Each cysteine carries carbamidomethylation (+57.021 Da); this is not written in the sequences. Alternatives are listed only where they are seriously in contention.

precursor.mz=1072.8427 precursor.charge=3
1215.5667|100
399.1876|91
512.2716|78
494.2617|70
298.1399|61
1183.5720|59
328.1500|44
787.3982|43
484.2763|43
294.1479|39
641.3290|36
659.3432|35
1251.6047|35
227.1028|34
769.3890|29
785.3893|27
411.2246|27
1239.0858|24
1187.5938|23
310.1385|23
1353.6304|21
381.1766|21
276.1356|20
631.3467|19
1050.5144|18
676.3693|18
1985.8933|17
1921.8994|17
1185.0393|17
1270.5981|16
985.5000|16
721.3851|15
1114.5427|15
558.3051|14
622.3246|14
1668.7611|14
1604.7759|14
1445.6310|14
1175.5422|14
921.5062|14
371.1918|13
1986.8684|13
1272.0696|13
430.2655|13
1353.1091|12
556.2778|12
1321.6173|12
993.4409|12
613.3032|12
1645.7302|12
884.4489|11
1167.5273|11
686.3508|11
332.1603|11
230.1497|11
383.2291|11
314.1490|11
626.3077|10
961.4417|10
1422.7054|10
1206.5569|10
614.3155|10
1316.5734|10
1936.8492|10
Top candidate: TPEALFQPSFLGMESCGIHETVYQSIM[Oxidation]K (confident, 99%)
Modifications: oxidation on M27
Formula: C142H218N34O45S3
Mass error: +2.6 ppm
Backbone bonds with an ion: 15 of 27
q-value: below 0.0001
Precursor neutral mass: 3215.506 Da
Residues whose order the peaks leave open: T1-E3, S9-L11, G12-E14, S15-I18, T21-V22, S25-I26, M27-K28
Ions assigned: y21++ at 1215.5667 | b4 at 399.1876 | b5 at 512.2716 | y4 at 494.2617 | int. PEA at 298.1399 | b3 at 328.1500 | b7 at 787.3982 | a5 at 484.2763 | y2 at 294.1479 | b6-H2O at 641.3290 | b6 at 659.3432 | y10 at 1251.6047 | int. PE at 227.1028 | b7-H2O at 769.3890 | y6 at 785.3893 | int. PEAL at 411.2246 | b3-H2O at 310.1385 | b24-NH3++ at 1353.6304 | b4-H2O at 381.1766 | y2-H2O at 276.1356 | a6 at 631.3467 | y17 at 1985.8933 | y22-H2O++ at 1270.5981 | y8 at 985.5000 | y6-CH4SO at 721.3851 | y9 at 1114.5427 | y5 at 622.3246 | y14 at 1668.7611 | y14-CH4SO at 1604.7759 | y8-CH4SO at 921.5062 | a4 at 371.1918 | y4-CH4SO at 430.2655 | y23++ at 1353.1091 | y17++ at 993.4409 | b8 at 884.4489 | int. PEALFQ at 686.3508 | int. PSF at 332.1603 | y2-CH4SO at 230.1497 | int. PSF-H2O at 314.1490 | y10++ at 626.3077 | y17-CH4SO++ at 961.4417 | y21-H2O++ at 1206.5569

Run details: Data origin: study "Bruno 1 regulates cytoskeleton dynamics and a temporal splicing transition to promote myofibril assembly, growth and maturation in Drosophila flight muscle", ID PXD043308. The sample material stems from Drosophila melanogaster. Digestion protease: trypsin. The spectra come from Q Exactive HF, and fragmentation was by HCD.